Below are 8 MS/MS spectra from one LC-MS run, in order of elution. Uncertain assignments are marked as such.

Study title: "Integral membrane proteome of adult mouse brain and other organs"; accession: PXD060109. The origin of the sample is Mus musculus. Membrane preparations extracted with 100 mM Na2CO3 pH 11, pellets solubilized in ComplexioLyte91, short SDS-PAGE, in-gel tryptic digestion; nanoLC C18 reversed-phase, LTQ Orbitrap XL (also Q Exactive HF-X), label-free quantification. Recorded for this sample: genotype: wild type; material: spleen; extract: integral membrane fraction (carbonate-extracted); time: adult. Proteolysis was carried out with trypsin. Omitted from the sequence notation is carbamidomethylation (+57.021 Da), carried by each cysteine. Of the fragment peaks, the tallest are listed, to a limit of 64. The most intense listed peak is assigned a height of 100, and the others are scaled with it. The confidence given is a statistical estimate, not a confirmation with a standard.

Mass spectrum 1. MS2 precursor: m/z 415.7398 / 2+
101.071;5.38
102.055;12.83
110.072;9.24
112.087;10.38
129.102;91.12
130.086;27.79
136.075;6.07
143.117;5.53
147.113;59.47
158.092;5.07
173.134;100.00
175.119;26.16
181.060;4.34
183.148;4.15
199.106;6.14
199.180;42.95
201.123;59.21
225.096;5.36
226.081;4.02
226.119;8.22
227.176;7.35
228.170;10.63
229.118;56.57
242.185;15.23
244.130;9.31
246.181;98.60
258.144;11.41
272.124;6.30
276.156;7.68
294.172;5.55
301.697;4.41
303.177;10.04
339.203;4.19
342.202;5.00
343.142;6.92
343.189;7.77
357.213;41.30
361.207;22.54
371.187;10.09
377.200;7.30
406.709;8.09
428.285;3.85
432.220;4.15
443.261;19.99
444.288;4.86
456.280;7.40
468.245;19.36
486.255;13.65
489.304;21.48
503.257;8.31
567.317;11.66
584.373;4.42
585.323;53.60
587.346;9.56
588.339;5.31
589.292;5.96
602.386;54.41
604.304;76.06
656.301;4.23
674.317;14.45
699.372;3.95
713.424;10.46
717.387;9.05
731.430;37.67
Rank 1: LITAEQR
Chance of being right: 0.90
PTMs: none
Theoretical neutral mass: 829.4658 Da
Precursor mass error: -0.9 ppm
Backbone bonds with an ion: 6 of 6
Order not shown by the fragments: none
Explained peaks: imm Q (101.071), imm E (102.055), imm R-NH3 (112.087), y1-NH3 (158.092), y1 (175.119), a2 (199.180), b2 (227.176), y2 (303.177), y3 (432.220), y4 (503.257), y5 (604.304), y6-H2O (699.372), y6 (717.387)

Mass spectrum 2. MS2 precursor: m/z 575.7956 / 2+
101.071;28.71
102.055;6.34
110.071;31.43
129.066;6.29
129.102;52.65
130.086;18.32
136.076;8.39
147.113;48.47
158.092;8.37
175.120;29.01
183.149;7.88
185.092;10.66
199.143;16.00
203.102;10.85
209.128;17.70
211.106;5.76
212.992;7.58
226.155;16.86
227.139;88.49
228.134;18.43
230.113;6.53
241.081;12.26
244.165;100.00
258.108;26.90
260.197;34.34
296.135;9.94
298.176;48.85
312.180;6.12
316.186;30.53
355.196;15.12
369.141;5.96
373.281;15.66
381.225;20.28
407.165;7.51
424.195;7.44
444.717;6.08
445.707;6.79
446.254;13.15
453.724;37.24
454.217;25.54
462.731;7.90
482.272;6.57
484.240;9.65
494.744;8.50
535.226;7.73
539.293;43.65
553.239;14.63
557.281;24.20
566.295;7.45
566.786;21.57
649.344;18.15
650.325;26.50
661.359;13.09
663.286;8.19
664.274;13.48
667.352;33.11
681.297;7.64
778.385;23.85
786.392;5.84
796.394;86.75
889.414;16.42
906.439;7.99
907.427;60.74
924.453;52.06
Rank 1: (fo)-VVQEQGTHPK
Chance of being right: 0.90
PTMs: formylation on the N-terminus
Theoretical neutral mass: 1149.5778 Da
Precursor mass error: -1.0 ppm
Backbone bonds with an ion: 8 of 9
Protein: Myosin-9 (Myh9, Q8VDD5)
Order not shown by the fragments: V1-V2
Explained peaks: imm Q (101.071), imm E (102.055), imm H (110.071), y1-H2O (129.102), y1-NH3 (130.086), y1 (147.113), a2 (199.143), b2-H2O (209.128), y2-H2O (226.155), b2 (227.139), VQ internal (228.134), QE-CO internal (230.113), y2 (244.165), QE internal (258.108), GTH internal (296.135), b3 (355.196), y3 (381.225), QGTH internal (424.195), b8-NH3^2 (445.707), y8-H2O^2 (453.724), b8^2 (454.217), y8^2 (462.731), y4 (482.272), b4 (484.240), y5 (539.293), precursor-H2O^2 (566.786), y6-H2O (649.344), y6-NH3 (650.325), y6 (667.352), y7-H2O (778.385), y7 (796.394), b8-H2O (889.414), y8-H2O (906.439), b8 (907.427), y8 (924.453)

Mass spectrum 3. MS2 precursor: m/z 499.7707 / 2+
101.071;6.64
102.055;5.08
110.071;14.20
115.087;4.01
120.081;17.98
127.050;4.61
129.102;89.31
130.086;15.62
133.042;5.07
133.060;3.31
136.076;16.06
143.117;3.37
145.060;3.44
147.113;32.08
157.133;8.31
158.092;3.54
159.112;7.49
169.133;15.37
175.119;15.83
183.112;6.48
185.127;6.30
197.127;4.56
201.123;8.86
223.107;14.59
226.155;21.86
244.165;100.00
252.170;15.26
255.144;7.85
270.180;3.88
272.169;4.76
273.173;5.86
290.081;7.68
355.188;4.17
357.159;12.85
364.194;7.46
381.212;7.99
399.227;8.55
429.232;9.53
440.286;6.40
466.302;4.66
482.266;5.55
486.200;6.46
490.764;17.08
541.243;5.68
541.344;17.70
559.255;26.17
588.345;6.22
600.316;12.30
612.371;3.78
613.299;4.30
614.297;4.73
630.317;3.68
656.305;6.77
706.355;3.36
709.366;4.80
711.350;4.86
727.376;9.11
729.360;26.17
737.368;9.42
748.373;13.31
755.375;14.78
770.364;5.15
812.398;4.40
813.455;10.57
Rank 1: (fo)-IKECPVPK
Chance of being right: 0.90
PTMs: formylation on the N-terminus
Theoretical neutral mass: 997.5267 Da
Precursor mass error: +0.2 ppm
Backbone bonds with an ion: 7 of 7
Protein: NADPH oxidase 2 (Cybb, Q61093)
Order not shown by the fragments: none
Explained peaks: imm E (102.055), y1-H2O (129.102), y1-NH3 (130.086), imm C(cam) (133.042), y1 (147.113), PV-CO internal (169.133), PV internal (197.127), y2-H2O (226.155), y2 (244.165), b2-H2O (252.170), b2 (270.180), EC internal (290.081), CPV internal (357.159), b3-H2O (381.212), b3 (399.227), y7^2 (429.232), y4 (440.286), ECPV internal (486.200), precursor-H2O^2 (490.764), b4-H2O (541.243), b4 (559.255), y5 (600.316), b5 (656.305), y6-H2O (711.350), a6 (727.376), y6 (729.360), b6-H2O (737.368), b6 (755.375)

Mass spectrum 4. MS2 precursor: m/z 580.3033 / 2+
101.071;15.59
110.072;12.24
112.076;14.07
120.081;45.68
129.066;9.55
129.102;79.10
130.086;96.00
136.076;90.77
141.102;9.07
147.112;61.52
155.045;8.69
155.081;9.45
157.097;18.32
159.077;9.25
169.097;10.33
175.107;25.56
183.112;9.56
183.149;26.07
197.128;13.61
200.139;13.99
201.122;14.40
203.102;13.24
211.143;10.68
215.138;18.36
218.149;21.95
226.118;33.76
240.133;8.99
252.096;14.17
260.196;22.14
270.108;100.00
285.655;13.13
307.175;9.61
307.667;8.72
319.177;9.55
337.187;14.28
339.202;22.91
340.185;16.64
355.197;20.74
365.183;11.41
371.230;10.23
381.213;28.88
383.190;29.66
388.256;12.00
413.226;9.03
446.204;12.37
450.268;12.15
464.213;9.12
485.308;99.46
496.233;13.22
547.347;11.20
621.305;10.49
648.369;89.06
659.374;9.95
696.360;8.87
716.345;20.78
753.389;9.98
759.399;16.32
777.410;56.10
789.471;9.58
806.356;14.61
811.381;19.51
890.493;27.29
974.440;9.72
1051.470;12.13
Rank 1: (fo)-SGPLEYPQLK
Chance of being right: 0.85
Alternatives: S(fo)GPLEYPQLK, probability 0.05
Localization is not certain.
PTMs: formylation on the N-terminus
Theoretical neutral mass: 1158.5921 Da
Precursor mass error: -0.0 ppm
Backbone bonds with an ion: 7 of 9
Protein: H-2 class II histocompatibility antigen gamma chain (Cd74, P04441)
Order not shown by the fragments: S1-P3
Explained peaks for the first candidate: imm Q (101.071), y1-H2O (129.102), y1-NH3 (130.086), imm Y (136.076), y1 (147.112), b2-H2O (155.045), GP internal (155.081), PL-CO internal (183.149), PL internal (211.143), PQ internal (226.118), b3-H2O (252.096), y2 (260.196), b3 (270.108), PQL internal (339.202), PLE internal (340.185), a4 (355.197), b4-H2O (365.183), y3-NH3 (371.230), b4 (383.190), y3 (388.256), y4 (485.308), y5 (648.369), y6-H2O (759.399), y6 (777.410), y7 (890.493)

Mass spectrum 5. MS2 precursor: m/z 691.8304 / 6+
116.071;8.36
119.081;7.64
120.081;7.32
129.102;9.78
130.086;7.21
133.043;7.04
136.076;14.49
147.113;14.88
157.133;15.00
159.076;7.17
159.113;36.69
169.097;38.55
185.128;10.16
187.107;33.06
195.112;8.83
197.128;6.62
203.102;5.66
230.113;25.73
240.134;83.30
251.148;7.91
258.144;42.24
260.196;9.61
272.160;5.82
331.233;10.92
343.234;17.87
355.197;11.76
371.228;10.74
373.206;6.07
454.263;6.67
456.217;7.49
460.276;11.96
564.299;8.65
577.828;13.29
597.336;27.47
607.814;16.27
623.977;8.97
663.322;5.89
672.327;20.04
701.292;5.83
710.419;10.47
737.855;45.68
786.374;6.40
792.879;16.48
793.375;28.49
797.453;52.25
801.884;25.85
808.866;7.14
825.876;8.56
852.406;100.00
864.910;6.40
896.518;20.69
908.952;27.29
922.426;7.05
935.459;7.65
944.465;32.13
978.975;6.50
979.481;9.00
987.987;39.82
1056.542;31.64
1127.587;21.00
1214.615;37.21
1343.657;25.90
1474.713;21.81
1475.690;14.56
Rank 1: not identified

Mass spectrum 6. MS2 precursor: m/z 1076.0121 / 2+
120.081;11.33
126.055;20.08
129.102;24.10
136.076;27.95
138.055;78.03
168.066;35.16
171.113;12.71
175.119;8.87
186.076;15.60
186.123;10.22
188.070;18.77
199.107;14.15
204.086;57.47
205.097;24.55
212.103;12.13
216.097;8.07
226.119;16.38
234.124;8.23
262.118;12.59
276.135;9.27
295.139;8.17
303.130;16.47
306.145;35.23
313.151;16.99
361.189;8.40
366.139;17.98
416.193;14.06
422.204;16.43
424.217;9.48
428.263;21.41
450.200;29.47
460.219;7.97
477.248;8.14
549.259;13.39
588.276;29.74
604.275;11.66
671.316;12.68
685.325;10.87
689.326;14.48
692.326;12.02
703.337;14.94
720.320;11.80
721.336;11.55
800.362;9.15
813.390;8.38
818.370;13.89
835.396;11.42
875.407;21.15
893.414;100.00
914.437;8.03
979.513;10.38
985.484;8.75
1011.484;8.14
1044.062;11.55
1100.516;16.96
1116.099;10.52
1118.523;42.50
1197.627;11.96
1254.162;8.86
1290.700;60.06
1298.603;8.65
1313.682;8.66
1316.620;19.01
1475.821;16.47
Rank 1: STNFVTANPTPQPGGTFQTW
Chance of being right: 0.90
PTMs: none
Theoretical neutral mass: 2150.0069 Da
Precursor mass error: +1.3 ppm
Backbone bonds with an ion: 8 of 19
Protein: Immunoglobulin heavy constant delta (Ighd, A0A0A6YW14)
Specificity: one end was not made by the enzyme
Order not shown by the fragments: S1-N3, T6-N8, P9-T10, P11-Q12, P13-Q18
Explained peaks: imm F (120.081), y1 (205.097), PGG internal (212.103), GGT internal (216.097), NPT-H2O internal (295.139), b3 (303.130), y2 (306.145), NPT internal (313.151), NFV internal (361.189), y3-H2O (416.193), a4 (422.204), PTPQ internal (424.217), b4 (450.200), PGGTF internal (460.219), b5 (549.259), PGGTFQ internal (588.276), b7-H2O (703.337), y6-H2O (721.336), b8-NH3 (818.370), b8 (835.396), y8-H2O (875.407), y8 (893.414), b9-H2O (914.437), y10-H2O (1100.516), y10 (1118.523), y12-H2O (1298.603), y12 (1316.620)

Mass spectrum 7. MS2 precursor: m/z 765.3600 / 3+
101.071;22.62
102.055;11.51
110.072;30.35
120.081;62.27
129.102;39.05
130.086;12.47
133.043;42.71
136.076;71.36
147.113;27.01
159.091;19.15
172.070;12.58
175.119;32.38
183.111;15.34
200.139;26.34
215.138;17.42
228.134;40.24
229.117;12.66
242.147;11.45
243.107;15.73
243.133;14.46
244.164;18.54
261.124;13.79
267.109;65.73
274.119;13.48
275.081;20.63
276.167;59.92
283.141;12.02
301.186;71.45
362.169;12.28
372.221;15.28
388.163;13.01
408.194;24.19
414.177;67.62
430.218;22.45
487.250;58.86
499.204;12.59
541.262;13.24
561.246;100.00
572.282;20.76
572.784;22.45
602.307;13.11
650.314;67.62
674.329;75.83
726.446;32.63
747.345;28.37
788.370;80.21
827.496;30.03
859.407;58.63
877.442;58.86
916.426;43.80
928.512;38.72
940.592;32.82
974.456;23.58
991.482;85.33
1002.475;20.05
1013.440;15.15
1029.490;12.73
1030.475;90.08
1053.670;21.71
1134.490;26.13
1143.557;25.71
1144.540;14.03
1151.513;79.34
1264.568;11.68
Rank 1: (fo)-THFFLNAGNLCNLNYGEGPK
Chance of being right: 0.60
Alternatives: T(fo)HFFLNAGNLCNLNYGEGPK, probability 0.20
Localization is not certain.
Explained peaks for the first candidate: a1 (102.055), imm H (110.072), imm F (120.081), y1-H2O (129.102), y1-NH3 (130.086), imm C(cam) (133.043), imm Y (136.076), y1 (147.113), GN internal (172.070), LN-CO internal (200.139), LN internal (228.134), NAG internal (243.107), y2 (244.164), b2 (267.109), LC internal (274.119), CN internal (275.081), y3 (301.186), NLC internal (388.163), b3 (414.177), y8-H2O^2 (430.218), y5 (487.250), b4 (561.246), b10^2 (572.282), b10^2 13C (572.784), y6 (650.314), b5 (674.329), b6 (788.370), b7 (859.407), y8 (877.442), b8 (916.426), y9-NH3 (974.456), y9 (991.482), a9 (1002.475), b9-NH3 (1013.440), b9 (1030.475), y10-NH3 (1134.490), b10 (1143.557), y10 (1151.513)

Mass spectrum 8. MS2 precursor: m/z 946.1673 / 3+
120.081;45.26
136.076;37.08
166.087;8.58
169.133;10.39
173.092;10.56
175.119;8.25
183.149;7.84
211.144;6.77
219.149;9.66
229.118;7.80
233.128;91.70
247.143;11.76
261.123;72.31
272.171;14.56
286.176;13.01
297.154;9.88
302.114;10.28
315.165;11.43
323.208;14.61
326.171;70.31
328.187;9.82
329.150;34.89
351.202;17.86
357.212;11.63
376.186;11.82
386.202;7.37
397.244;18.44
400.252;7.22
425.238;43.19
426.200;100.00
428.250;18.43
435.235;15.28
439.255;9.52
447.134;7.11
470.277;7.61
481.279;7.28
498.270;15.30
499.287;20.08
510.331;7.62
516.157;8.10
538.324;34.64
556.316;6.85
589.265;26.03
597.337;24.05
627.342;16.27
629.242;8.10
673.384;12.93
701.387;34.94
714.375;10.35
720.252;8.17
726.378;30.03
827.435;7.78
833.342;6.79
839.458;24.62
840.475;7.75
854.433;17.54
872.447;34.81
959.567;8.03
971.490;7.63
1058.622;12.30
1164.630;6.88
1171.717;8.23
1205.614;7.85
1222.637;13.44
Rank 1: TAIAAAQSGTPGPVFVELPLDVLYPYF
Chance of being right: 0.99
PTMs: none
Theoretical neutral mass: 2835.4735 Da
Precursor mass error: +2.3 ppm
Backbone bonds with an ion: 13 of 26
Protein: 2-hydroxyacyl-CoA lyase 2 (Ilvbl, Q8BU33)
Specificity: one end was not made by the enzyme
Order not shown by the fragments: T1-A2, G9-T10, P11-V14, F15-L23
Explained peaks: imm F (120.081), imm Y (136.076), y1 (166.087), b2 (173.092), b3 (286.176), PLD internal (326.171), LDV internal (328.187), y2 (329.150), PGPV internal (351.202), b4 (357.212), FVE internal (376.186), a5 (400.252), PLDV internal (425.238), y3 (426.200), b5 (428.250), VELP internal (439.255), b6-H2O (481.279), PGPVF internal (498.270), b6 (499.287), PLDVL internal (538.324), y4 (589.265), PGPVFV internal (597.337), b7 (627.342), PLDVLY internal (701.387), b8 (714.375), b10-H2O (854.433), b10 (872.447), b14-NH3 (1205.614), b14 (1222.637)